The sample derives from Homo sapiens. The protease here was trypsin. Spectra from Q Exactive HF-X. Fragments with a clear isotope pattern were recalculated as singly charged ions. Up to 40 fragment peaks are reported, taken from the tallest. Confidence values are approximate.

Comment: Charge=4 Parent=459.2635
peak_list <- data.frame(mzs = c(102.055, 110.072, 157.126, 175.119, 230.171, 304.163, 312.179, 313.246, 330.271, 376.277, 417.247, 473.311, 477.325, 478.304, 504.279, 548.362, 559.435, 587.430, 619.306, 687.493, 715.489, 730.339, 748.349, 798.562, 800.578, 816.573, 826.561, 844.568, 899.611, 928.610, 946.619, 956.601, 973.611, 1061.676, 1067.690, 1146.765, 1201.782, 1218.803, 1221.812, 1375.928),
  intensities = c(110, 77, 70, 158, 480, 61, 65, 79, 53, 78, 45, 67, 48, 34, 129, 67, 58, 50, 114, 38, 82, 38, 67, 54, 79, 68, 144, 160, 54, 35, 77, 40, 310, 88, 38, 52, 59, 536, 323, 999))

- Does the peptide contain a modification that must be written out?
  Yes, modified as follows: a TMT 6/10/11-plex tag on K2 and a TMT 6/10/11-plex tag on K3.

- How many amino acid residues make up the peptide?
  A total of 11 residues.

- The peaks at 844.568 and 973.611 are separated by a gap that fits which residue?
  The gap amounts to 129.043; the matching residue is glutamate (E) at residue mass 129.043.

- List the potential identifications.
  #1 EK(tmt)K(tmt)ELEDSLER, near certain

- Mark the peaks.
  - a1, 102.055
- y1, 175.119
- whole tag, 230.171
- y2, 304.163
- y3, 417.247
- b4-H2O++, 478.304
- y4, 504.279
- y5, 619.306
- y6-H2O, 730.339
- y6, 748.349
- a3, 816.573
- b3-H2O, 826.561
- b3, 844.568
- b4, 973.611

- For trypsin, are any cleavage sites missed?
  Cleavage was missed after K2 and K3, for a total of 2.

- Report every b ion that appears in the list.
  b3 and b4.

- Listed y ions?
  y1, y2, y3, y4, y5 and y6.

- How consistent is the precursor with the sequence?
  The m/z should be 459.2635 in theory, so the error is 0.0 ppm.